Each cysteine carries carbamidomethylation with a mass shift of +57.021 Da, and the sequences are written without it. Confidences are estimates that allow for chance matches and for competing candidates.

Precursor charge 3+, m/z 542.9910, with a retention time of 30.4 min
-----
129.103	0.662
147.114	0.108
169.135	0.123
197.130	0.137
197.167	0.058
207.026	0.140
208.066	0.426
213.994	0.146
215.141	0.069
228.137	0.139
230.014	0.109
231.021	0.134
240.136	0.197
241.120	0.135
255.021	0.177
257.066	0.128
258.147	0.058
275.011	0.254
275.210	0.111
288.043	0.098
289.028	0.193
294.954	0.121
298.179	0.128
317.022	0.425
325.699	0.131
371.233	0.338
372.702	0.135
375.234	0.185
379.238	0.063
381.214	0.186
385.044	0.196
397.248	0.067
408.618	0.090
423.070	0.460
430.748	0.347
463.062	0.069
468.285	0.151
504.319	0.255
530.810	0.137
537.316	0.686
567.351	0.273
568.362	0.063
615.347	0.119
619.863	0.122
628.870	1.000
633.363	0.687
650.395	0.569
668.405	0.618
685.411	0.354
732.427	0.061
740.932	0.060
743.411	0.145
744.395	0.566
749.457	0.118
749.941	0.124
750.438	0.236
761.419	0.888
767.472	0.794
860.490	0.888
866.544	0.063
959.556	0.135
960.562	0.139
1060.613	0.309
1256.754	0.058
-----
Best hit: KEIPVTVVQETQKK, 99%
PTMs: none | Molecular formula: C72H127N19O23 | Explained intensity: 78% | Backbone bonds with an ion: 12 of 13 | Protein: Sentrin-specific protease 1 (SENP1, Q9P0U3) | Observed mass: 1625.951 Da | Order not shown by the fragments: T11-Q12
Marked peaks: y1 +K at 147.11, y2 +K at 275.21, y4 +TQ at 504.32, y5 +E at 633.36, y6 +Q at 761.42, y6 2+ at 381.21, y7 +V at 860.49, y7 2+ at 430.75, y8 +V at 959.56, y9 +T at 1060.61, y9 2+ at 530.81, y11 2+ +PV at 628.87, y12 2+ +I at 685.41, y13 2+ +E at 749.94, b2 +KE at 258.15, b3 +I at 371.23, b4 +P at 468.29, b5 +V at 567.35, b6 +T at 668.41, b7 +V at 767.47, b8 +V at 866.54, b13 2+ at 740.93, y1-H2O at 129.10, y5-H2O at 615.35, y6-H2O at 743.41, y6-NH3 at 744.40, y6-NH3 2+ at 372.70, y11-H2O 2+ at 619.86, b2-H2O at 240.14, b2-NH3 at 241.12, b6-H2O at 650.40, b6-H2O 2+ at 325.70, b7-H2O at 749.46, b7-NH3 at 750.44, b7-H2O 2+ at 375.23, p-NH3 3+ at 537.32, int(PV-CO) at 169.14, int(PV) at 197.13, int(VQ) at 228.14, int(PVT) at 298.18, int(PVTV) at 397.25, y8 iso1 at 960.56

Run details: Organism: Homo sapiens. Dissociation method: HCD.